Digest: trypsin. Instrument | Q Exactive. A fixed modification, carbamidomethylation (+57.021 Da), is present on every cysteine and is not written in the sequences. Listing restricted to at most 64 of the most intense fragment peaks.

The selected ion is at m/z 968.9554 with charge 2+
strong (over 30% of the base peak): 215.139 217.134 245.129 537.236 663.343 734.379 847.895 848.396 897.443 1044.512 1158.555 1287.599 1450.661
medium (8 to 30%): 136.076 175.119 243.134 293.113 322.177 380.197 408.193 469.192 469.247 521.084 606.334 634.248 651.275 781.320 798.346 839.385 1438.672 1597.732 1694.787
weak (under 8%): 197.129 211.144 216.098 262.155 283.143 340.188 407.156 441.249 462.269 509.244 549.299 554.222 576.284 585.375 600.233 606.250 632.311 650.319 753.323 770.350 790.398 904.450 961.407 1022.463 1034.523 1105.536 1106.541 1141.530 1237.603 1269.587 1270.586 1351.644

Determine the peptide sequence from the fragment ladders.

The precursor ion (m/z 968.9554, charge 2+) has a neutral mass of 1935.896 Da.

y ions in order from the C-terminus, measured from water plus a proton (19.018):
y1 175.119: +156.101 = R
y(n) 462.269: +287.150 = perhaps M + R (order unknown)
y(n) 549.299: +87.030 = S
y(n) 663.343: +114.044 = possibly N, or G + G
y(n) 734.379: +71.036 = A
y(n) 897.443: +163.064 = Y
y(n) 1044.512: +147.069 = F
y(n) 1158.555: +114.043 = N
y(n) 1287.599: +129.044 = E
y(n) 1450.661: +163.062 = Y
y(n) 1597.732: +147.071 = F
y(n) 1694.787: +97.055 = P
MH+ minus the last y ion: 242.12 = perhaps E + L/I, or N + Q (order unknown)

b series, read from the N-terminus, beginning at a proton (1.007):
b2 243.134: +242.127 = perhaps E + L/I, or K + N (order unknown)
b3 340.188: +97.054 = P
b5 650.319: +310.131 = perhaps F + Y (order unknown)

What the steps support is (242.127 Da)PFYENFYA(114.044 Da)S(287.150 Da)R; they leave the rest open.

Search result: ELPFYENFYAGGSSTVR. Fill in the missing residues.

242.127: EL, 242.127 by calculation
114.044: GG, 114.043 by calculation
287.150: STV, 287.148 by calculation
Whole peptide: calculated 1935.900 Da, measured 1935.896.

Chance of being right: 99%
Peak annotations:
mz,ion
136.076,imm. Y
175.119,y1+
211.144,LP internal
215.139,a2+
217.134,PF-CO internal
243.134,b2+
245.129,PF internal
293.113,YE internal
322.177,b3-H2O+
340.188,b3+
407.156,YEN internal
408.193,PFY internal
462.269,y4+
469.247,b4-H2O+
537.236,PFYE internal
549.299,y5+
554.222,FYEN internal
632.311,b5-H2O+
650.319,b5+
651.275,PFYEN internal
663.343,y7+
734.379,y8+
798.346,PFYENF internal
839.385,y15-NH3++
847.895,y15++
848.396,y15++ isotope
897.443,y9+
1022.463,b8-H2O+
1044.512,y10+
1141.530,y11-NH3+
1158.555,y11+
1269.587,y12-H2O+
1270.586,y12-H2O+ isotope
1287.599,y12+
1450.661,y13+
1597.732,y14+
1694.787,y15+